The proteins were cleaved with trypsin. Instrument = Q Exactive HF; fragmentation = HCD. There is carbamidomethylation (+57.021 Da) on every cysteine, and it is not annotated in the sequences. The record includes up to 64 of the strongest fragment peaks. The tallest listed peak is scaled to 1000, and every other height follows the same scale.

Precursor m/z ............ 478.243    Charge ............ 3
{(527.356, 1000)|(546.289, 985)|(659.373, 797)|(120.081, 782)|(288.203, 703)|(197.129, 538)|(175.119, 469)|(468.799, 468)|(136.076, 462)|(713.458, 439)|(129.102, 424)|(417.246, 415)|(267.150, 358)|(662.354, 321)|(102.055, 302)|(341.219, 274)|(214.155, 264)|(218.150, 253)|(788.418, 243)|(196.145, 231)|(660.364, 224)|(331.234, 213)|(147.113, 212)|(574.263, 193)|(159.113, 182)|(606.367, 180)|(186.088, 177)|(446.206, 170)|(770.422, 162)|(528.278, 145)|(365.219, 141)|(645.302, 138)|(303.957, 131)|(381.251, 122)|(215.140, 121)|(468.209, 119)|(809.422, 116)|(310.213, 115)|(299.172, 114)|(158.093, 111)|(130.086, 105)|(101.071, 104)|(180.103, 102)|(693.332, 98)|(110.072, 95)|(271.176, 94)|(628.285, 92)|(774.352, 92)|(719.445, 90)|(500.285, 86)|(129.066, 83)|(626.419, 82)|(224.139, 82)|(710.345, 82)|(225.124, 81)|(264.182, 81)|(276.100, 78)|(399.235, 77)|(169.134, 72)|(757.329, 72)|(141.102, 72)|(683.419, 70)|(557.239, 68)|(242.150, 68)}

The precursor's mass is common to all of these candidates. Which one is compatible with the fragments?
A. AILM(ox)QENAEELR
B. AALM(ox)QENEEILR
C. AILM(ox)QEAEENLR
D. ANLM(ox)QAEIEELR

D: ANLM(ox)QAEIEELR.

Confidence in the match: very high
Peaks accounted for:
546.289 → y4
659.373 → y5
288.203 → y2
175.119 → y1
417.246 → y3
102.055 → immonium E
788.418 → y6
574.263 → b5
186.088 → b2
446.206 → b4
528.278 → y4-H2O
645.302 → b6
299.172 → b3
158.093 → a2
101.071 → immonium Q
271.176 → a3
774.352 → b7
710.345 → b7-CH4SO
399.235 → y3-H2O
557.239 → b5-NH3